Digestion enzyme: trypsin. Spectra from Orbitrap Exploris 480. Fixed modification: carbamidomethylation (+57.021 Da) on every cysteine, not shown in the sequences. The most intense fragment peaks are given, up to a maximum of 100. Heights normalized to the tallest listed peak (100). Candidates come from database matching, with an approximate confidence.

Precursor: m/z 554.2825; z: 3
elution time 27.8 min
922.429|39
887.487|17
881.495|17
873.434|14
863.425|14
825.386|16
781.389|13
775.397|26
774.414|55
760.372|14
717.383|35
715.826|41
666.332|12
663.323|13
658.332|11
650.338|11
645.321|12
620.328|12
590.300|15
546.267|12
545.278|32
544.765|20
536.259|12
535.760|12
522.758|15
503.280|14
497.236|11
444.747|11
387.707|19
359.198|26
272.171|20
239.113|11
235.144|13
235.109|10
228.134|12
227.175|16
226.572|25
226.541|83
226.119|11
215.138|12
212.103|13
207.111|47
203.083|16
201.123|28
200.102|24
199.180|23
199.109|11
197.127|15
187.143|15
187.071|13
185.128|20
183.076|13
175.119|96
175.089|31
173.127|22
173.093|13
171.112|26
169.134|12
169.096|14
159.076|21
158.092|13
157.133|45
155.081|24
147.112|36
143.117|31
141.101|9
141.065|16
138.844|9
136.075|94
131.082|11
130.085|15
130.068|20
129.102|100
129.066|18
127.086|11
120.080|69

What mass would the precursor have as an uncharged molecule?
The expression (m/z − 1.00728) × 3 evaluates to 1659.826 Da.

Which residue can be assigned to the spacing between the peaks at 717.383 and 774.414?
The gap equals 57.031 and corresponds to glycine (G), which has a residue mass of 57.021.

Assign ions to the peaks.
y1-NH3 (158.092); a2 (175.089); y1 (175.119); b2 (203.083); y6^2 (359.198); y7^2 (387.707); y10^2 (545.278); y5 (620.328); y6 (717.383); y7 (774.414); y8 (887.487)

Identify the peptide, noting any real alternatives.
MAQQIDSLGPETSKR
Reliability: near certain
Not ruled out: -

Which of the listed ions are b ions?
b2.

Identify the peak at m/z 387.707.
The ion at m/z 387.707 is y7^2, corresponding to the last 7 residues (GPETSKR), charge 2+.